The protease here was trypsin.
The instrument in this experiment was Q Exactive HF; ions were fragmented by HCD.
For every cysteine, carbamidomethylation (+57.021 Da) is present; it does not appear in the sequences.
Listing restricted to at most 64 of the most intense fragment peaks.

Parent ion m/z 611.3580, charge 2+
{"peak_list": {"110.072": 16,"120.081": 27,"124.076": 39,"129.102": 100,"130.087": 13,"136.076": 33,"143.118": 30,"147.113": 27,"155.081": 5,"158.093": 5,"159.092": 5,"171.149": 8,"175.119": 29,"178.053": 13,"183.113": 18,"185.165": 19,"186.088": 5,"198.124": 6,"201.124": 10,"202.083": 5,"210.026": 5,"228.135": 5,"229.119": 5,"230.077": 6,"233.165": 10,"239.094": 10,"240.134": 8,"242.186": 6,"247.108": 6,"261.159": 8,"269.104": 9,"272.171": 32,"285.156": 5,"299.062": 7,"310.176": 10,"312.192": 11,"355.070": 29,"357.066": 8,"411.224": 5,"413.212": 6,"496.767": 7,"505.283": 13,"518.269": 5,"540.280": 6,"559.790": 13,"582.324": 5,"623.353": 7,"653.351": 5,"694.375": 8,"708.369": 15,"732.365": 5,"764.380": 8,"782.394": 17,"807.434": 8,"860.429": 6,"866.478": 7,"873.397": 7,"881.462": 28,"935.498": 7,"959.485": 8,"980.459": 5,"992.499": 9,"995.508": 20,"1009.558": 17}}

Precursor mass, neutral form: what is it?
Neutral mass: 1220.701 Da; formula: (m/z − 1.00728) × 2.

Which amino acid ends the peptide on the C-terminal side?
That is lysine (K).

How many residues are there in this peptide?
Residues: 10.

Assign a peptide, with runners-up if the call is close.
VLKVELETYK [99%]

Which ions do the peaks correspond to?
y1 +K (147.113), y2 +Y (310.176), y3 +T (411.224), y5 +LE (653.351), y6 +E (782.394), y7 +V (881.462), y8 +K (1009.558), y8^2 (505.283), y1-18 (129.102), y1-17 (130.087), y6-18 (764.380), y8-17^2 (496.767), a2 (185.165), immonium Y (136.076)

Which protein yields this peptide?
Small ribosomal subunit protein eS4 (GEV33_010174, A0A8J6LA21), residues 43 to 52.

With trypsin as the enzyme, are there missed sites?
After K3; 1 in total.